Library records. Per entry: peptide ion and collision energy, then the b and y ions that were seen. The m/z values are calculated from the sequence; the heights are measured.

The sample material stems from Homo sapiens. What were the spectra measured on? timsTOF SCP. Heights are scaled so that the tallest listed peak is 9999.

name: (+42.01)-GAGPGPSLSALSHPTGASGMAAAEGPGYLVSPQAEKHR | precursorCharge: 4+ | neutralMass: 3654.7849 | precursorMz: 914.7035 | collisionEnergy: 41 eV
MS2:
1) 587.796	2303 <b(13)++>
2) 636.323	9999 <b(14)++>
3) 692.870	2381 <y(12)++>
4) 834.429	2356 <y(15)++>
5) 869.947	2330 <y(16)++>
6) 959.460	2356 <b(22)++>
7) 1136.537	1754 <b(26)++>
8) 1174.585	2251 <b(13)>
9) 1193.084	2356 <y(24)++>
10) 1271.638	471 <b(14)>
//

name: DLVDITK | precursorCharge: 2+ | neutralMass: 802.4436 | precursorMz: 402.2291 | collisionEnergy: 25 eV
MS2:
1) 229.118	3879 <b(2)>
2) 248.160	4138 <y(2)>
3) 361.245	5429 <y(3)>
4) 476.271	9999 <y(4)>
5) 575.340	7670 <y(5)>
6) 688.424	2585 <y(6)>
//

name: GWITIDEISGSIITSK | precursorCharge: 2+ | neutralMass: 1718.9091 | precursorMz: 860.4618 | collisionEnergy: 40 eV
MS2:
1) 244.108	9999 <b(2)>
2) 357.192	8334 <b(3)>
3) 458.240	6664 <b(4)>
4) 571.324	9120 <b(5)>
5) 705.414	6752 <y(7)>
6) 905.530	6489 <y(9)>
7) 1149.600	4384 <y(11)>
//

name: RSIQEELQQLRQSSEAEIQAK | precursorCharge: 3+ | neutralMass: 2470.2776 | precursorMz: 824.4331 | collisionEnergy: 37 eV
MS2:
1) 459.293	8749 <y(4)>
2) 659.372	6122 <y(6)>
3) 743.368	9501 <b(6)>
4) 856.452	5873 <b(7)>
5) 1007.003	4624 <b(17)++>
6) 1063.545	9999 <b(18)++>
7) 1163.093	5248 <b(20)++>
//

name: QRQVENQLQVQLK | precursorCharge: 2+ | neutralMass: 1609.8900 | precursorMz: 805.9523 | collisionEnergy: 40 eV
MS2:
1) 260.197	8241 <y(2)>
2) 388.255	6371 <y(3)>
3) 512.294	8681 <b(4)>
4) 615.382	7363 <y(5)>
5) 641.337	9999 <b(5)>
6) 728.466	1099 <y(6)>
7) 883.438	6703 <b(7)>
8) 996.522	2197 <b(8)>
9) 1099.611	6044 <y(9)>
10) 1124.581	5053 <b(9)>
11) 1223.649	3955 <b(10)>
12) 1351.708	5053 <b(11)>
//

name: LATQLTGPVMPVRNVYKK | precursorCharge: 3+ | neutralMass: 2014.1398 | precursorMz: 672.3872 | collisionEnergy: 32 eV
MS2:
1) 275.208	1942 <y(2)>
2) 286.176	1190 <b(3)>
3) 414.235	2254 <b(4)>
4) 438.271	1211 <y(3)>
5) 527.319	2108 <b(5)>
6) 537.340	2296 <y(4)>
7) 567.826	1732 <y(9)++>
8) 628.366	898 <b(6)>
9) 651.382	1420 <y(5)>
10) 665.887	1775 <y(11)++>
11) 685.388	793 <b(7)>
12) 694.398	5488 <y(12)++>
13) 744.921	9999 <y(13)++>
14) 782.441	668 <b(8)>
15) 789.445	2317 <b(15)++>
16) 801.463	7768 <y(14)++>
17) 807.484	1628 <y(6)>
18) 865.493	2505 <y(15)++>
19) 916.017	2861 <y(16)++>
20) 951.535	1503 <y(17)++>
21) 1003.605	1920 <y(8)>
22) 1134.645	1315 <y(9)>
//

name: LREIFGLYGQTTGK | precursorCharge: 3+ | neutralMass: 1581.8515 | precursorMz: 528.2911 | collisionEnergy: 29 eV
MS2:
1) 305.182	4057 <y(3)>
2) 377.690	6762 <y(7)++>
3) 399.235	1498 <b(3)>
4) 406.230	6616 <y(4)>
5) 512.319	4204 <b(4)>
6) 534.288	9804 <y(5)>
7) 536.277	4299 <y(10)++>
8) 591.310	9999 <y(6)>
9) 659.388	2849 <b(5)>
10) 716.409	6523 <b(6)>
11) 754.373	5361 <y(7)>
12) 829.493	3479 <b(7)>
13) 867.457	3091 <y(8)>
14) 924.479	4685 <y(9)>
15) 992.556	3574 <b(8)>
16) 1177.636	2077 <b(10)>
//